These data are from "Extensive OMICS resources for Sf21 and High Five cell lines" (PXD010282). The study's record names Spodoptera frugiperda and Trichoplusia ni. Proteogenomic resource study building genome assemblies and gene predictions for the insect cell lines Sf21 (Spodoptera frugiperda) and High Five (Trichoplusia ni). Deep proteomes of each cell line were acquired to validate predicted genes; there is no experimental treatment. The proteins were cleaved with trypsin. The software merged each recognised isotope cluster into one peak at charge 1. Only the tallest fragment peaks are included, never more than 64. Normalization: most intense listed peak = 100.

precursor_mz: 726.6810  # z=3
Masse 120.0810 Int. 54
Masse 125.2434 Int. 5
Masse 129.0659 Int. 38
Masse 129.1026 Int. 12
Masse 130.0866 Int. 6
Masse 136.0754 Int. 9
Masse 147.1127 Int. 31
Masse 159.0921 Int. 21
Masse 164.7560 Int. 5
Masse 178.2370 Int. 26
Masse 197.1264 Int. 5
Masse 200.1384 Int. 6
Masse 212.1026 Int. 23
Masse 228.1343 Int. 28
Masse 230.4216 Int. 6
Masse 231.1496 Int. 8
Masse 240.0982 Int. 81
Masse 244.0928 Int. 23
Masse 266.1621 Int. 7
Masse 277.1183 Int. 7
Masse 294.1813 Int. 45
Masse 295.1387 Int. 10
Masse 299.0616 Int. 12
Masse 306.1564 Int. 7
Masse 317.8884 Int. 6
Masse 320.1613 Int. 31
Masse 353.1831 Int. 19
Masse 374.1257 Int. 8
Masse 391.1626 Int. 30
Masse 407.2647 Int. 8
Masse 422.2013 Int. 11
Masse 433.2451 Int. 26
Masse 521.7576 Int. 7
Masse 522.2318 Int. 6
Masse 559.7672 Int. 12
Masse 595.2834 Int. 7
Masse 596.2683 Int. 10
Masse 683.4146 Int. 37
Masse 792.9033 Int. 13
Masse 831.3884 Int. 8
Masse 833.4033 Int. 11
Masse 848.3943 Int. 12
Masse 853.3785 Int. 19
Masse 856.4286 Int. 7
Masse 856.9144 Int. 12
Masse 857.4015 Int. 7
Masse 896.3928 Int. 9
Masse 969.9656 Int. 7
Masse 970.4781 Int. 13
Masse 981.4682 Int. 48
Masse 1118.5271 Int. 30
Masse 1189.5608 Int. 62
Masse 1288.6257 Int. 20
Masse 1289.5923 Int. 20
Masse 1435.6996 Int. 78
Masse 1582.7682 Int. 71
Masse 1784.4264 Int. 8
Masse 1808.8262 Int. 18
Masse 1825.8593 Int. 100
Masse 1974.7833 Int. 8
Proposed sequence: [Gln->pyro-Glu]-QQLNEFFVAHKDEEWFK 99%
PTMs: cyclisation to pyroglutamate on the N-terminus
Calculated mass: 2177.0218 Da
Matched intensity: 69%
Backbone bonds with an ion: 11 of 16
Observed mass: 2177.021 Da
Assignments: 1825.8593 y14 | 240.0982 b2 | 1435.6996 y11 | 1582.7682 y12 | 1189.5608 y9 | 120.0810 imm F | 981.4682 y7 | 294.1813 y2 | 147.1127 y1 | 1118.5271 y8 | 391.1626 int. NEF | 228.1343 int. LN | 244.0928 int. NE | 212.1026 a2 | 159.0921 imm W | 1288.6257 y10 | 853.3785 y6 | 353.1831 b3 | 1808.8262 y14-NH3 | 129.1026 y1-H2O | 559.7672 y8++ | 596.2683 b5 | 277.1183 int. EF | 595.2834 y9++ | 969.9656 y15++ | 266.1621 int. HK | 200.1384 int. LN-CO | 130.0866 y1-NH3